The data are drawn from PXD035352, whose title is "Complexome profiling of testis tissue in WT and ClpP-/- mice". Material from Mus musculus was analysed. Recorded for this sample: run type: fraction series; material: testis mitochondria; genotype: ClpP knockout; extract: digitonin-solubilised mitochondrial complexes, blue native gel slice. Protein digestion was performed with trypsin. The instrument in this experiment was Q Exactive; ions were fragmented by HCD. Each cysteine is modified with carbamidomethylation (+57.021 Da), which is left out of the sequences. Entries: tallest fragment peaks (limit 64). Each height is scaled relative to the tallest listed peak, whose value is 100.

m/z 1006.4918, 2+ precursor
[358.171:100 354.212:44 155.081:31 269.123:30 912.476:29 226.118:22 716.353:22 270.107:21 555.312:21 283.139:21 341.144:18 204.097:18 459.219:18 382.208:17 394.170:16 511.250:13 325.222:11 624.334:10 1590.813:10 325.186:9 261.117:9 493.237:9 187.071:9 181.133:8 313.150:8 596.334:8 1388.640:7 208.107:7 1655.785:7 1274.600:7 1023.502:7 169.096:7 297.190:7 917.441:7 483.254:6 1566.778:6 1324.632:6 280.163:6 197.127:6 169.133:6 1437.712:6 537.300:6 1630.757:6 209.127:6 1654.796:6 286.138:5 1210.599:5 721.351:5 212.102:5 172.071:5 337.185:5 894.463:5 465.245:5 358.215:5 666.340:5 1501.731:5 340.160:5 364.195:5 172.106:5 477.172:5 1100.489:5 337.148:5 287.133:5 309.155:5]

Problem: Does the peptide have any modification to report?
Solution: Yes, report oxidation on M10.

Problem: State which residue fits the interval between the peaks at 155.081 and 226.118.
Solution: The residue matching the gap of 71.037 is alanine (A), residue mass 71.037.

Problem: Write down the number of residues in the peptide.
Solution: The peptide has 20 residues.

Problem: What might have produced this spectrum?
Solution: GPAGVELNSM(ox)QPVKETPGNA
Match probability: 99%

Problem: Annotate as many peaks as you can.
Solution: 155.081 [b2], 169.096 [internal PA], 169.133 [internal PV-CO], 172.071 [internal GN], 187.071 [y2-NH3], 197.127 [internal PV], 204.097 [y2], 208.107 [b3-H2O], 226.118 [b3], 261.117 [y3], 269.123 [internal PGN], 283.139 [b4], 286.138 [internal GVE], 325.186 [internal QPV], 325.222 [internal PVK], 340.160 [y4-H2O], 341.144 [y4-NH3], 354.212 [a5], 358.171 [y4], 364.195 [b5-H2O], 382.208 [b5], 459.219 [y5], 477.172 [internal NSM(ox)Q], 483.254 [a6], 493.237 [b6-H2O], 511.250 [b6], 555.312 [internal PVKET], 596.334 [a7], 624.334 [b7], 716.353 [y7], 721.351 [b8-NH3], 894.463 [y9-H2O], 912.476 [y9], 1023.502 [y10-NH3], 1100.489 [b11], 1210.599 [y12-CH4SO], 1274.600 [y12], 1388.640 [y13], 1501.731 [y14], 1566.778 [y15-CH4SO], 1590.813 [b16-CH4SO], 1630.757 [y15], 1654.796 [b16]

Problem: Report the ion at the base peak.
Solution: The peak at m/z 358.171 belongs to y4, i.e. the last 4 residues (PGNA), charge 1+.

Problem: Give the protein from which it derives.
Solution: Solute carrier family 2, facilitated glucose transporter member 3 (Slc2a3, P32037), residues 474 to 493.

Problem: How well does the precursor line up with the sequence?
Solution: That is an error of +0.5 ppm, since the calculated m/z is 1006.4913.